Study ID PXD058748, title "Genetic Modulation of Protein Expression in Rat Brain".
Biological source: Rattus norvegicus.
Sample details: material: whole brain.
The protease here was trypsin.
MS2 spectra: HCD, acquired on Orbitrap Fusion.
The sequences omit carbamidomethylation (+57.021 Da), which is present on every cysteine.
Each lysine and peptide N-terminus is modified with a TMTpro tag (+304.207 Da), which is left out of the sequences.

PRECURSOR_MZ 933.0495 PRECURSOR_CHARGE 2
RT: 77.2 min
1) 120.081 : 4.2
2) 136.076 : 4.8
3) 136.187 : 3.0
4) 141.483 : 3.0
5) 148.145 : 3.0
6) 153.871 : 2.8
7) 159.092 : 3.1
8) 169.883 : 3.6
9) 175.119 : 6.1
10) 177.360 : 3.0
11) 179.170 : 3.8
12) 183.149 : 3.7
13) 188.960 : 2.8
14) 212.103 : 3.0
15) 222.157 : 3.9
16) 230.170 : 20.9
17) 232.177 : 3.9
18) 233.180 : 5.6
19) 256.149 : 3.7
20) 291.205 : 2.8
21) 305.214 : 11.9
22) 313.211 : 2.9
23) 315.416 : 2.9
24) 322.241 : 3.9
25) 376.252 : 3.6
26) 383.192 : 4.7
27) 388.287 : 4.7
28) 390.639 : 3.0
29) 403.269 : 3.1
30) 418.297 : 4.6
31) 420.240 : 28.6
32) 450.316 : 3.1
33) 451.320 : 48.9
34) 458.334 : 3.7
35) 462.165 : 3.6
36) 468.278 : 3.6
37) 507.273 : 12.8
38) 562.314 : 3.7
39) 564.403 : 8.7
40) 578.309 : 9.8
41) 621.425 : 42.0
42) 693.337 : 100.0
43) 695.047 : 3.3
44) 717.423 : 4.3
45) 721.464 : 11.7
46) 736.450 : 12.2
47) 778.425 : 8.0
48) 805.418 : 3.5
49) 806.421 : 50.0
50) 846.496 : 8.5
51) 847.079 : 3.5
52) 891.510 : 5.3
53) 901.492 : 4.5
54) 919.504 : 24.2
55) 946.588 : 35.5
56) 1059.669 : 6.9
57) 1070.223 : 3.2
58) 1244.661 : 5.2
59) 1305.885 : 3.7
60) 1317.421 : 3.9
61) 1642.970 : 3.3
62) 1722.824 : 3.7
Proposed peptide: DSADLLPLDGLK (99%)
Modifications: only the fixed ones; Calculated mass: 1864.0803 Da; Precursor mass error: +2.2 ppm; Protein: Nuclear receptor interacting protein 3 (Nrip3, D4A2K5); Protein positions: 116-127; Taxon: Rattus norvegicus; Precursor neutral mass: 1864.084 Da; Order taken from the database: P7-L8
Ion assignments: {"intact tag": 305.214, "int PLDG": 383.192, "b1": 420.240, "y1": 451.320, "b2": 507.273, "y2": 564.403, "b3": 578.309, "y3": 621.425, "b4": 693.337, "y4": 736.450, "a5": 778.425, "b5": 806.421, "a6": 891.510, "b6-H2O": 901.492, "b6": 919.504, "y6": 946.588, "y7": 1059.669, "b9": 1244.661}